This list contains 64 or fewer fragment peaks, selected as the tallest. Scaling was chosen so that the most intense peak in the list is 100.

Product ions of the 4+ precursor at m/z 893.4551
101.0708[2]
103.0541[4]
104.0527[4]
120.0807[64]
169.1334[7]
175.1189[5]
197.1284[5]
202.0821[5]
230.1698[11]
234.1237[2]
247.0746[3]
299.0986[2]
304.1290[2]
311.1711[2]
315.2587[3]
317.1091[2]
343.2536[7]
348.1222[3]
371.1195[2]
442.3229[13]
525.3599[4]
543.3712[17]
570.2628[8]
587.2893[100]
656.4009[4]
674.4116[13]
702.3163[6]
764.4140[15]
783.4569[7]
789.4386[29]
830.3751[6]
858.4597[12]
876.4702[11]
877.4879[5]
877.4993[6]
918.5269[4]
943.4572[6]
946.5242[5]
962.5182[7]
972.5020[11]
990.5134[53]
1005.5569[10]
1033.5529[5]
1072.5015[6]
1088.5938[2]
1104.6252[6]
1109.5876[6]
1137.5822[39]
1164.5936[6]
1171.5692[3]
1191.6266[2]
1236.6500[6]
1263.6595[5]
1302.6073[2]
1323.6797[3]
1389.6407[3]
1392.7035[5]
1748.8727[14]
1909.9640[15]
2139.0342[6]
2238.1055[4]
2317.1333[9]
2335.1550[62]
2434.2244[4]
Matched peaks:
101.0708	Q immonium
104.0527	M immonium
120.0807	F immonium
169.1334	internal VP-CO
175.1189	y1
197.1284	internal VP
202.0821	internal SN
230.1698	tag ion
247.0746	internal MD
299.0986	internal DSN-H2O
311.1711	internal PVN
315.2587	a1
317.1091	internal DSN
343.2536	b1
348.1222	internal TMD
442.3229	b2
525.3599	b3-H2O
543.3712	b3
570.2628	y5-NH3
587.2893	y5
656.4009	b4-H2O
674.4116	b4
702.3163	y6
783.4569	internal PVNDK[TMT6plex]
789.4386	b5
830.3751	y7
858.4597	b6-H2O
876.4702	b6
943.4572	y8
946.5242	internal PVNDK[TMT6plex]Y
962.5182	a7
972.5020	b7-H2O
990.5134	b7
1072.5015	y9
1109.5876	a8
1137.5822	b8
1171.5692	y10
1191.6266	b17-H2O++
1236.6500	b9
1302.6073	y11
1389.6407	y12
1909.9640	y14
2139.0342	y16
2238.1055	y17
2317.1333	y18-H2O
2335.1550	y18
2434.2244	y19
Sequences that fit:
1. [TMT6plex]-IVTMDSNFVPVNDK[TMT6plex]YSMVELQDPNSNR | 99%
Modifications: a TMT 6/10/11-plex tag on the N-terminus and a TMT 6/10/11-plex tag on K14
Molecular formula: C149[13C]8H250N38[15N]2O50S2
Theoretical neutral mass: 3569.7900 Da
Error: +0.4 ppm
Matched intensity: 86%
Bonds covered: 21 of 26
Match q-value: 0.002
Protein match: Alpha-2-macroglobulin-like protein 1 (A2ML1, A8K2U0)
Species: Homo sapiens
Precursor neutral mass: 3569.791 Da

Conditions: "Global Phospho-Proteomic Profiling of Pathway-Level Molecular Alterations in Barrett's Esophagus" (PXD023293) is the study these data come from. Origin (species): Homo sapiens. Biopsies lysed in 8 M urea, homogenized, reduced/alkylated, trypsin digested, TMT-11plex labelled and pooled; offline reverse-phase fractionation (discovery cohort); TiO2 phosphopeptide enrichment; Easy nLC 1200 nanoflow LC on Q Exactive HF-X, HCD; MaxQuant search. Conditions of this sample: material: esophageal biopsy; multiplexed: Barrett's esophagus, paired adjacent normal and non-Barrett's control biopsies. The enzyme used for digestion was trypsin. Mass spectrometer used: Q Exactive HF-X. Multiply charged fragments may be listed at their singly charged m/z, since the data were charge-deconvoluted.